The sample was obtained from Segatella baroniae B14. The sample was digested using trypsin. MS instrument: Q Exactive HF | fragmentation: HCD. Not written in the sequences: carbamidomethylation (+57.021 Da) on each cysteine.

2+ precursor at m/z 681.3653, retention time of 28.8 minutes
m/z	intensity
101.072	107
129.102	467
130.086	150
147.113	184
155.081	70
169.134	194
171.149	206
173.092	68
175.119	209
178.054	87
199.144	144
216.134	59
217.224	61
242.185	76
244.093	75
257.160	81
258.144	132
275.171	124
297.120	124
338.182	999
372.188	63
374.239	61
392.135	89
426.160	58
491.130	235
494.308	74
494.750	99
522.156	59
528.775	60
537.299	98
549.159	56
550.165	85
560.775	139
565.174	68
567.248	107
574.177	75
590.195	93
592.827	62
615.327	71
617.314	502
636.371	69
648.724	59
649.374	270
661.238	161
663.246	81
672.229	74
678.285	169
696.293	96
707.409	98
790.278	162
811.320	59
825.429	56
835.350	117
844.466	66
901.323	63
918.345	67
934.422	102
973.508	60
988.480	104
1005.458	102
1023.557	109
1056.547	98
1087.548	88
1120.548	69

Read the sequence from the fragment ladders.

The precursor ion at m/z 681.3653 carries charge 2+, so its neutral mass is 1360.716 Da.

Reading the y ions from the C-terminus, with water plus a proton (19.018) as the start:
y1 147.113: +128.095 = K
y2 275.171: +128.058 = Q
y3 374.239: +99.068 = V
y4 537.299: +163.060 = Y
y5 636.371: +99.072 = V
y6 707.409: +71.038 = A
y7 844.466: +137.057 = H
y8 973.508: +129.042 = E
y9 1120.548: +147.040 = M(+15.99)
Taking the last y ion from MH+ leaves 241.18 = perhaps K + L/I (order unknown)

b series | from N-terminus | start H+ (1.007):
b2 242.185: +241.178 = perhaps K + L/I (order unknown)
b ion 825.429: +583.244 = an unresolved gap
b ion 988.480: +163.051 = Y
b ion 1087.548: +99.068 = V
Remainder from the last b ion to MH+ minus water: 256.16 = perhaps K + Q (order unknown)

So far the sequence reads <241.178>M(ox)EHAVYVQK, with masses in place of the unread parts.

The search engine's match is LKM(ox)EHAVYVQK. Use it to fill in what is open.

Gap 241.178 -> LK (241.179)
Total: 1360.717 Da calculated, 1360.716 Da from the precursor.

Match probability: 99%
Annotation:
- y1-H2O, 129.102
- y1, 147.113
- y1-NH3, 130.086
- y9++, 560.775
- y2-NH3, 258.144
- y2, 275.171
- b9-CH4SO, 1023.557
- immonium Q, 101.072
- b8, 988.480
- b8++, 494.750
- y9-CH4SO, 1056.547
- y6, 707.409
- y4, 537.299
- b9, 1087.548
- y2-H2O, 257.160
- b2, 242.185
- y5, 636.371
- y9, 1120.548
- y7, 844.466
- y3, 374.239
- y8, 973.508
- y9-CH4SO++, 528.775
- b7, 825.429